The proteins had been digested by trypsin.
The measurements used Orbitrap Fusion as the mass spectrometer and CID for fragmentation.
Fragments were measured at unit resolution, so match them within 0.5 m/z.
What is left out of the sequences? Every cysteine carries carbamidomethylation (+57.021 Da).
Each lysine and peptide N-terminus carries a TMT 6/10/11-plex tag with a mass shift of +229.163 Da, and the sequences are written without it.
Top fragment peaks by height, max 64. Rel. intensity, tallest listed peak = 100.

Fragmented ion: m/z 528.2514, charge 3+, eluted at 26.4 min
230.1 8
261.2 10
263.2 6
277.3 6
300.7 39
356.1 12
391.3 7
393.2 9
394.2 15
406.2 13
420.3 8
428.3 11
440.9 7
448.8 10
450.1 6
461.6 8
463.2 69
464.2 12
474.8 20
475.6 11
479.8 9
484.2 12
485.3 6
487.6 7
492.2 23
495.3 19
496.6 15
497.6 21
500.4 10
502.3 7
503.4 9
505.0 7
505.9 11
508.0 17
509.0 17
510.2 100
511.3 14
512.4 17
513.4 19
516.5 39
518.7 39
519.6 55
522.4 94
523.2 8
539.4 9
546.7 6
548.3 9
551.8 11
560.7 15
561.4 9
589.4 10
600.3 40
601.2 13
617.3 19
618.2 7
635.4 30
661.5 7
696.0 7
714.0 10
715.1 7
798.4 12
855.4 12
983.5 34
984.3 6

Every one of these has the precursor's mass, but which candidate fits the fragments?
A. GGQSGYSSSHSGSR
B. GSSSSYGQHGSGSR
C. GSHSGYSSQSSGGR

B
How many b and y ions match? 5 for A, 17 for B and 5 for C.

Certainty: 0.99
Peak identities: 522.4 = p-H2O^3+, 463.2 = y5, 600.3 = y6, 300.7 = y6^2+, 518.7 = y10^2+, 983.5 = b8, 635.4 = b5, 492.2 = b8^2+, 474.8 = y9^2+, 617.3 = b5-H2O, 560.7 = b9^2+, 406.2 = y4, 601.2 = y6 iso1, 855.4 = b7, 464.2 = y5 iso1, 798.4 = b6, 551.8 = b9-H2O^2+, 428.3 = b7^2+, 589.4 = b10^2+, 393.2 = y8^2+, 548.3 = b4, 661.5 = b12^2+, 696.0 = b13-H2O^2+, 618.2 = b5-H2O iso1, 984.3 = b8 iso1